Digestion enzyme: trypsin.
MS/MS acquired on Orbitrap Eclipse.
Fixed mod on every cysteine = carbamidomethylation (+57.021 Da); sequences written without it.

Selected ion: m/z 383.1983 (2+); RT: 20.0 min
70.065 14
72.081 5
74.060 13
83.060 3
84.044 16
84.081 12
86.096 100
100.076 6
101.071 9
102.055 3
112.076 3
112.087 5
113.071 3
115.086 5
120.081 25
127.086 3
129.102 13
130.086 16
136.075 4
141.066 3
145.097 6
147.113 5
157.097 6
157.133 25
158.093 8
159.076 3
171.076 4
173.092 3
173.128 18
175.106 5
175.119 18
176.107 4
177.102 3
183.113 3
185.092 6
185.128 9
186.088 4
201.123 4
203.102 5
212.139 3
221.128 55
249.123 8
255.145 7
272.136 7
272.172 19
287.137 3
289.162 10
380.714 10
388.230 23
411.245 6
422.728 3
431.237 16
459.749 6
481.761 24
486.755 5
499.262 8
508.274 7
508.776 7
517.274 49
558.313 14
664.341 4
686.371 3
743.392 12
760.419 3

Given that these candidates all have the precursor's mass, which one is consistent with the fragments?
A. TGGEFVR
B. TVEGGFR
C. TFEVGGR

C.

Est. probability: 99%
Fragment matches: 221.128: a2+, 517.274: y5+, 120.081: immonium F, 388.230: y4+, 175.119: y1+, 84.044: immonium E-H2O, 74.060: a1+, 289.162: y3+, 499.262: y5-H2O+, 249.123: b2+, 158.093: y1-NH3+, 272.136: y3-NH3+, 112.087: immonium R-NH3, 72.081: immonium V, 664.341: y6+, 102.055: immonium E